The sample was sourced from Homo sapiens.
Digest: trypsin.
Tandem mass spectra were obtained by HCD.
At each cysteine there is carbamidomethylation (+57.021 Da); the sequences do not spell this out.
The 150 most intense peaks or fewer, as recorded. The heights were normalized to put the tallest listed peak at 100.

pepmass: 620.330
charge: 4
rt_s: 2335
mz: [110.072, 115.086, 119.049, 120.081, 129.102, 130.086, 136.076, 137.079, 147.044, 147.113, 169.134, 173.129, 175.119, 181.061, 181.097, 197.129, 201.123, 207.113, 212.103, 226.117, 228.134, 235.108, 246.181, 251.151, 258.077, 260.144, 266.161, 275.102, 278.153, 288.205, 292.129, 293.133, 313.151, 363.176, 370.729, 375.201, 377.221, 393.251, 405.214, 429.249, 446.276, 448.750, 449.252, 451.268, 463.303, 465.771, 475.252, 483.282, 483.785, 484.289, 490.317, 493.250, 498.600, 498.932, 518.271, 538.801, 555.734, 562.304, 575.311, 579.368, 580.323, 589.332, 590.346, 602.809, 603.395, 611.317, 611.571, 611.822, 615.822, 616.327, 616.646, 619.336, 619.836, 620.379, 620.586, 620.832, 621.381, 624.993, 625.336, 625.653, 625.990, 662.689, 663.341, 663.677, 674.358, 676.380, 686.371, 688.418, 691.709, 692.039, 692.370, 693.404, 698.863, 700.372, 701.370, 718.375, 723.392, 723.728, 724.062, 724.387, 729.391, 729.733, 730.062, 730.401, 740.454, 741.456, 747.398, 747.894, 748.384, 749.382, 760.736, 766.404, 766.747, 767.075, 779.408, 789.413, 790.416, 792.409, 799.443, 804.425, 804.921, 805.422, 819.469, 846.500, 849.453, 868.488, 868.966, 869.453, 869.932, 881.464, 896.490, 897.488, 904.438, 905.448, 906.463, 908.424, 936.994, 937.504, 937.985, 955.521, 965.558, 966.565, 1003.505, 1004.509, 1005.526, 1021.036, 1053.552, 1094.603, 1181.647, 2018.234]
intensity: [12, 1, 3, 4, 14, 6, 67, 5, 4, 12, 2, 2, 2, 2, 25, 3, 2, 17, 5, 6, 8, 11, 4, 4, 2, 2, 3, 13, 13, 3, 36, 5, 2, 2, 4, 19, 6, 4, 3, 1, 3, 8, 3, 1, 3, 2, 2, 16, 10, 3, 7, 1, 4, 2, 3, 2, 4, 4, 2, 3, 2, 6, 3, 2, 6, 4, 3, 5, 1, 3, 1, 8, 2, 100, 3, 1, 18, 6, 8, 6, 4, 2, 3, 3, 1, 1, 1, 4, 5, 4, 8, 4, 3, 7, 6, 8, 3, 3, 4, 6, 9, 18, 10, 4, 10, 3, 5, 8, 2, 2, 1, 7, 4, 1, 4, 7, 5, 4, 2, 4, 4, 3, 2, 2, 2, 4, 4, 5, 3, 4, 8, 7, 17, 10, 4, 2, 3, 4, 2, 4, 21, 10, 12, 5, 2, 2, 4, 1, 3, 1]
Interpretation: YQLSIHKNPNTSEPQHLLVMK with an M+1 precursor
Certainty: very likely, 90%
Chemical formula: C110H177N31O32S | Theoretical neutral mass: 2476.2897 Da | Share of listed intensity explained: 44% | Protein: Sodium/potassium-transporting ATPase subunit alpha-1 (ATP1A1, P05023) | Residues: 488-508 | Measured neutral mass: 2477.291 Da (M+1 peak) | Residues whose order the peaks leave open: Y1-Q2, H6-K7, N10-T11, P14-Q15
Annotated peaks: 110.072 -> H immonium | 129.102 -> y1-H2O | 130.086 -> y1-NH3 | 136.076 -> Y immonium | 137.079 -> Y immonium isotope | 147.113 -> y1 | 173.129 -> internal LS-CO | 201.123 -> internal LS | 212.103 -> internal NP | 226.117 -> internal PQ | 251.151 -> internal IH | 260.144 -> y2-H2O | 266.161 -> internal HK | 275.102 -> b2-NH3 | 278.153 -> y2 | 292.129 -> b2 | 293.133 -> b2 isotope | 313.151 -> internal PNT | 363.176 -> internal PQH | 370.729 -> y6++ | 377.221 -> y3 | 405.214 -> b3 | 451.268 -> internal LSIH | 463.303 -> internal HLLV | 483.282 -> y8++ | 483.785 -> y8++ isotope | 484.289 -> y8++ 2nd isotope | 498.600 -> y13+++ | 498.932 -> y13+++ isotope | 538.801 -> y9-H2O++ | 603.395 -> y5 | 615.822 -> precursor-NH3++++ | 624.993 -> y16+++ | 625.653 -> b16+++ | 625.990 -> b16+++ isotope | 662.689 -> y17+++ | 663.341 -> b17+++ | 663.677 -> b17+++ isotope | 688.418 -> internal PQHLLV | 691.709 -> y18+++ | 692.039 -> y18+++ isotope | 692.370 -> y18+++ 2nd isotope | 698.863 -> y12++ | 724.387 -> b6-H2O | 729.391 -> y19+++ | 740.454 -> y6 | 741.456 -> y6 isotope | 747.398 -> y13++ | 747.894 -> y13++ isotope | 804.425 -> y14++ | 804.921 -> y14++ isotope | 805.422 -> y14++ 2nd isotope | 936.994 -> y16++ | 937.504 -> y16++ isotope | 965.558 -> y8 | 966.565 -> y8 isotope | 1094.603 -> y9 | 1181.647 -> y10